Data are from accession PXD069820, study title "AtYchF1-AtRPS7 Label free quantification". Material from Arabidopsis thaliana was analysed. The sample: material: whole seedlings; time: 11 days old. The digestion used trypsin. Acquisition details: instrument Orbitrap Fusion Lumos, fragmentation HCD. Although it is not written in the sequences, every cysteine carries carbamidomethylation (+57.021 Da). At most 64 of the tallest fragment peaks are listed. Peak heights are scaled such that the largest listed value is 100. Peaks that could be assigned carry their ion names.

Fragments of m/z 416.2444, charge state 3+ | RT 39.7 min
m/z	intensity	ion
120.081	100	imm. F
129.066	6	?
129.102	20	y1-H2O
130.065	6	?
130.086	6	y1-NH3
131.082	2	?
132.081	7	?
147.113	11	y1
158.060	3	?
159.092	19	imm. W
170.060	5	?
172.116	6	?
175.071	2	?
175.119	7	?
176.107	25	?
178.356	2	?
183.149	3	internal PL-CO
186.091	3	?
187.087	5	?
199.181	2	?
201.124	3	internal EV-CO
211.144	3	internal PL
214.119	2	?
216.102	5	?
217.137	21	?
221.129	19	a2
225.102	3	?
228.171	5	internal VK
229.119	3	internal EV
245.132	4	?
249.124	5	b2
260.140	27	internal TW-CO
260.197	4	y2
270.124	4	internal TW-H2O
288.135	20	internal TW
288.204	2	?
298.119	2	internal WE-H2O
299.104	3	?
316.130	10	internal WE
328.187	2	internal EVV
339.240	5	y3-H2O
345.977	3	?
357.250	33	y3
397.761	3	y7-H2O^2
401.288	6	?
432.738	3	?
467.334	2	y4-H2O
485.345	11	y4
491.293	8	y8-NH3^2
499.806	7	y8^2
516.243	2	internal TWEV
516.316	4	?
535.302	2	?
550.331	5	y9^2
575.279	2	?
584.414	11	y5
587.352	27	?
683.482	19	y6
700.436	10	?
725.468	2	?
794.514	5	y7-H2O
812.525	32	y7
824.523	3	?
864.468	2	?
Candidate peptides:
  FTWEVVKPLK: 99%
Molecular formula: C62H95N13O14
Monoisotopic mass: 1245.7121 Da
Precursor error: -0.6 ppm
Cleavages seen: 9 of 9
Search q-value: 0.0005
Neutral mass: 1245.711 Da
Cleavage: one end was not made by the enzyme